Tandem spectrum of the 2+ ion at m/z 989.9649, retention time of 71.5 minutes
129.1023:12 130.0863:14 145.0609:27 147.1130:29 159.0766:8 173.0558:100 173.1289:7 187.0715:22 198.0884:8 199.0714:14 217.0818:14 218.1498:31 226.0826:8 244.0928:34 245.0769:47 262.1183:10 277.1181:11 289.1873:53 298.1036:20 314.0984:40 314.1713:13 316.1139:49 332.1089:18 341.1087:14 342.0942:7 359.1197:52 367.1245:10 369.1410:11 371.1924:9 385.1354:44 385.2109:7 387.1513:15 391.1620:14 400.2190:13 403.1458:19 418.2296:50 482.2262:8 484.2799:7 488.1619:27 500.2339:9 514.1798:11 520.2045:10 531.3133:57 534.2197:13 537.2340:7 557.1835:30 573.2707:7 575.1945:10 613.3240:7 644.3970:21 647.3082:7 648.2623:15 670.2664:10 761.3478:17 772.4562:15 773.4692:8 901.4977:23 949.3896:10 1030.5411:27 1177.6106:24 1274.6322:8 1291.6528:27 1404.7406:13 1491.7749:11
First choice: (carb)-EADESLNFEEQILEAAK
Posterior probability: 0.99
Mods: carbamylation on the N-terminus
Theoretical neutral mass: 1977.9167 Da
Mass error: -0.7 ppm
Intensity explained: 87%
Cleavages seen: 16 of 16
Protein: Talin-1 (TLN1, Q9Y490)
Labelled peaks: y1 147.11 | y2 218.15 | y3 289.19 | y4 418.23 | y5 531.31 | y6 644.40 | y7 772.46 | y8 901.50 | y9 1030.54 | y10 1177.61 | y11 1291.65 | y12 1404.74 | y13 1491.77 | b1 173.06 | b2 244.09 | b3 359.12 | b4 488.16 | b5 575.19 | b8 949.39 | y1-H2O 129.10 | y1-NH3 130.09 | y4-H2O 400.22 | y11-NH3 1274.63 | b2-H2O 226.08 | b3-H2O 341.11 | b5-H2O 557.18 | b6-H2O 670.27 | a1 145.06 | int. AD-CO 159.08 | int. AD 187.07 | int. ES-H2O 199.07 | int. ES 217.08 | int. DE 245.08 | int. NF 262.12 | int. FE 277.12 | int. ADE-H2O 298.10 | int. DES-H2O 314.10 | int. LEA 314.17 | int. ADE 316.11 | int. DES 332.11 | int. EEQ-H2O 369.14 | int. EQI 371.19 | int. LEAA 385.21 | int. EEQ 387.15 | int. NFE 391.16 | int. ADES 403.15 | int. EQIL 484.28 | int. EEQI 500.23 | int. NFEE 520.20 | int. FEEQ 534.22

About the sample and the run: Derived from Homo sapiens. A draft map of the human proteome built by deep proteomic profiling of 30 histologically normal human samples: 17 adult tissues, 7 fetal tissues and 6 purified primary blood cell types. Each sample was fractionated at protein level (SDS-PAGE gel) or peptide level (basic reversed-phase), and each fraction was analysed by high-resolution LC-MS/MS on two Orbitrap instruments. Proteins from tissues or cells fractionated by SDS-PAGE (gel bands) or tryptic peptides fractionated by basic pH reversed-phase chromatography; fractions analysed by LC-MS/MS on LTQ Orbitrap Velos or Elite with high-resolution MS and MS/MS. Conditions of this sample: clinical group: histologically normal; time: adult; material: monocytes; extract: basic reversed-phase peptide fractionation; method: basic reversed-phase fractionation, LTQ Orbitrap Elite; fraction: 23. Protease for the digest: trypsin. Fragmented by HCD.